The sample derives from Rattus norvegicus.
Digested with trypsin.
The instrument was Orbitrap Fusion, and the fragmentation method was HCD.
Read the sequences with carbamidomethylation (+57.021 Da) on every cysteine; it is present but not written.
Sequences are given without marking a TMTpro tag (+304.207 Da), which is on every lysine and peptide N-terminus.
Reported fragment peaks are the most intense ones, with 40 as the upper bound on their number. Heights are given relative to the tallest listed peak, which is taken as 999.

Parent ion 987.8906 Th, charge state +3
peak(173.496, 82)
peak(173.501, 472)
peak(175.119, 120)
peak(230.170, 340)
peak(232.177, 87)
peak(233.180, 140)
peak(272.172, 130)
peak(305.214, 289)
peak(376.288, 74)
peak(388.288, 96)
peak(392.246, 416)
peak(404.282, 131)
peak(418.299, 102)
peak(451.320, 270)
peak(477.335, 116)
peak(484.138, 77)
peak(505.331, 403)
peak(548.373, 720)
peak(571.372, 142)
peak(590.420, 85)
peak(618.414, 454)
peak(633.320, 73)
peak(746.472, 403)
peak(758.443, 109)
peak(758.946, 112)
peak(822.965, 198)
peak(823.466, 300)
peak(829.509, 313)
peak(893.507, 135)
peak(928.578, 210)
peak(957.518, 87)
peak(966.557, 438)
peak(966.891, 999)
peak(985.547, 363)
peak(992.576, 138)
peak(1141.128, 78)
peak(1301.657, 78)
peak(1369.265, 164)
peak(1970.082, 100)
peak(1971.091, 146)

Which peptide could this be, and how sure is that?
SLLQM(ox)VPLDEGTSERPLQVPK
Confidence in the match: very high, 99%
Competing matches: n/a

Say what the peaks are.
{"451.320": "y1", "548.373": "y2", "571.372": "y7^2", "758.443": "y11^2", "822.965": "y12^2", "1970.082": "y15", "985.547": "y15^2", "392.246": "b1", "505.331": "b2", "618.414": "b3", "746.472": "b4", "893.507": "b5", "992.576": "b6", "829.509": "b5-CH4SO", "928.578": "b6-CH4SO", "477.335": "a2", "590.420": "a3", "966.557": "prec-CH4SO^3", "305.214": "cleaved tag", "758.946": "y11^2 isotope", "823.466": "y12^2 isotope", "966.891": "prec-CH4SO^3 isotope", "1971.091": "y15 isotope"}

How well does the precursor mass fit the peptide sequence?
theoretical_mz=987.8907; error=-0.1 ppm.

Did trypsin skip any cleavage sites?
Count: 0.

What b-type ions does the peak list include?
b1, b2, b3, b4, b5 and b6.